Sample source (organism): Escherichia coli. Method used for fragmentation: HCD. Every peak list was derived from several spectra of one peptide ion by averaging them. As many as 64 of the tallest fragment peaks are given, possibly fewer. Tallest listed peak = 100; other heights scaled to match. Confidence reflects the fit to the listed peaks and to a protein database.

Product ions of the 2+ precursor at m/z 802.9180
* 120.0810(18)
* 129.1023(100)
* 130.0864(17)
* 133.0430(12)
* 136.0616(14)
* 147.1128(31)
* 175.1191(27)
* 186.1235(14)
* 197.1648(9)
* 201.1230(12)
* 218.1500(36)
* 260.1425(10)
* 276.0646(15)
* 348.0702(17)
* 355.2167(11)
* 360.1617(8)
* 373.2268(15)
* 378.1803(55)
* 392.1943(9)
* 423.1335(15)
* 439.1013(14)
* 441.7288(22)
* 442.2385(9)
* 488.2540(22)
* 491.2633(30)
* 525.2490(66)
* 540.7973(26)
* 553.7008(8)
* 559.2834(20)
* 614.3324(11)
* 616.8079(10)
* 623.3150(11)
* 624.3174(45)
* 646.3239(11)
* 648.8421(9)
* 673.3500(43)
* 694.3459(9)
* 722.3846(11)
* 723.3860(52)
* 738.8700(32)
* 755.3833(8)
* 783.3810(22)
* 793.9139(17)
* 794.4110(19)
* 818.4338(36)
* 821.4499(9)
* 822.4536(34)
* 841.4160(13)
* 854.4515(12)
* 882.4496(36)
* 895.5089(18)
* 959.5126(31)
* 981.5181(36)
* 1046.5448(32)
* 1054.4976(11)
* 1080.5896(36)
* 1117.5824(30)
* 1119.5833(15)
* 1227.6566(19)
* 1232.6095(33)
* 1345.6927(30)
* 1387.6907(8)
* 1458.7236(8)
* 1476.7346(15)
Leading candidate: KMLDASHVVVFC(+57.02)AK
Confidence in the match: almost certain
Other possibilities: none found
Formula: C71H117N19O19S2
Calculated monoisotopic mass: 1603.8215 Da
Protein match: Oxygen-insensitive NAD(P)H nitroreductase (nfsB, P38489)
Protein positions: 74-87
Organism: Escherichia coli
Residues the ladder does not order: none
Interpreted peaks: imm. F = 120.0810 | y1-H2O+ = 129.1023 | y1-NH3+ = 130.0864 | imm. C(cam) = 133.0430 | y1+ = 147.1128 | y2-NH3+ = 201.1230 | y2+ = 218.1500 | b2+ = 260.1425 | b3-H2O+ = 355.2167 | MLD internal = 360.1617 | b3+ = 373.2268 | y3+ = 378.1803 | b7++ = 392.1943 | b8++ = 441.7288 | b8++ isotope = 442.2385 | b4+ = 488.2540 | b9++ = 491.2633 | y4+ = 525.2490 | b10++ = 540.7973 | b11++ = 614.3324 | y11++ = 616.8079 | y5+ = 624.3174 | b6+ = 646.3239 | y12++ = 673.3500 | b12++ = 694.3459 | y6+ = 723.3860 | y13++ = 738.8700 | a7+ = 755.3833 | b7+ = 783.3810 | prec-H2O++ = 793.9139 | prec-NH3++ = 794.4110 | y7+ = 822.4536 | a8+ = 854.4515 | b8+ = 882.4496 | y8+ = 959.5126 | b9+ = 981.5181 | y9+ = 1046.5448 | b10+ = 1080.5896 | y10+ = 1117.5824 | b11+ = 1227.6566 | y11+ = 1232.6095 | y12+ = 1345.6927 | b12+ = 1387.6907 | b13+ = 1458.7236 | y13+ = 1476.7346